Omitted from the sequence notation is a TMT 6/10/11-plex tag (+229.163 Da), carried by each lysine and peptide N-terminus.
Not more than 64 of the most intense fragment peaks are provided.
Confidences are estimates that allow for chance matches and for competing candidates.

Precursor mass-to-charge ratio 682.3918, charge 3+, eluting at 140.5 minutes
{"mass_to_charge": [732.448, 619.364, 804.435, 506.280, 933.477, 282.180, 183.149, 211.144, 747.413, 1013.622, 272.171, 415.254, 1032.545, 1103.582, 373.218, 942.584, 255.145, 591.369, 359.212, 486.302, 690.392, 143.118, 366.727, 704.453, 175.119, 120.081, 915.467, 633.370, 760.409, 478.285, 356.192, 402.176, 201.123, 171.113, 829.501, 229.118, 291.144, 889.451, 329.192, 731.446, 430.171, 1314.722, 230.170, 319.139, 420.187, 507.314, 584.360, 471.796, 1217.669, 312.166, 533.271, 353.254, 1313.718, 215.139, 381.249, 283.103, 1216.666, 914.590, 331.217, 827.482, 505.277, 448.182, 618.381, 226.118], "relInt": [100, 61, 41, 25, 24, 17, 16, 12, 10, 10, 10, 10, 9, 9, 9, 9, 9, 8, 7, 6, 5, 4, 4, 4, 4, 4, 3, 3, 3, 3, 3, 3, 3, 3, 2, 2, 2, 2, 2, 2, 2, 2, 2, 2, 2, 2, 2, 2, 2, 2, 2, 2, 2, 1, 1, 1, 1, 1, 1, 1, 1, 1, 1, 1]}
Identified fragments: 175.119 -> y1, 272.171 -> y2, 373.218 -> y3, 486.302 -> y4, 633.370 -> y5, 690.392 -> y6, 747.413 -> y7, 804.435 -> y8, 933.477 -> y9, 1032.545 -> y10, 1103.582 -> y11, 1216.666 -> y12, 1313.718 -> y13, 359.212 -> b1, 506.280 -> b2, 619.364 -> b3, 732.448 -> b4, 829.501 -> b5, 942.584 -> b6, 1013.622 -> b7, 255.145 -> y2-NH3, 356.192 -> y3-NH3, 915.467 -> y9-H2O, 331.217 -> a1, 478.285 -> a2, 591.369 -> a3, 704.453 -> a4, 914.590 -> a6, 143.118 -> AV-CO internal, 171.113 -> AV internal, 183.149 -> IP-CO internal, 201.123 -> VE-CO internal, 211.144 -> IP internal, 215.139 -> IT internal, 229.118 -> VE internal, 282.180 -> PIA internal, 319.139 -> GGGF internal, 381.249 -> PIAV internal, 120.081 -> immonium F, 230.170 -> intact tag, 1217.669 -> y12 isotope, 1314.722 -> y13 isotope
Interpretation: EFIIPIAVEGGGFITPR
Est. probability: 99%
Other contenders: n/a
Theoretical neutral mass: 2044.1560 Da; Explained intensity: 90%; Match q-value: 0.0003; Neutral mass: 2044.154 Da; Order taken from the database: none

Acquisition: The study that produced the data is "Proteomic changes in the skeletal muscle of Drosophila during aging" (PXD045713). The sample comes from Drosophila melanogaster. Protein cleavage by trypsin. Peptides were fragmented with HCD and the spectra were recorded on Orbitrap Fusion.